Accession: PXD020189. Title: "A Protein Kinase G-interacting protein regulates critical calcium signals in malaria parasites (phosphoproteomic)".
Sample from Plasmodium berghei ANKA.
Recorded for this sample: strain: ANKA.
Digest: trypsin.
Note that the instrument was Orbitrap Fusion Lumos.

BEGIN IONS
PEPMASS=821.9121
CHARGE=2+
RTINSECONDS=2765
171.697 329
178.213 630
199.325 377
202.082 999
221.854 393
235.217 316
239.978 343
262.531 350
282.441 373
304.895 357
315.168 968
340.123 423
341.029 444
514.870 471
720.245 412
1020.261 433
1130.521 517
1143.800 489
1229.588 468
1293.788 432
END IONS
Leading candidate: SNLVVHNFDENLNK, 90%
Modifications: none
Theoretical neutral mass: 1641.8111 Da
Precursor error: -0.9 ppm
Bond coverage: 4 of 13
Species: Plasmodium berghei
Order not shown by the fragments: S1-N2, H6-K14
Annotation:
1130.521 y9
1229.588 y10
202.082 b2
315.168 b3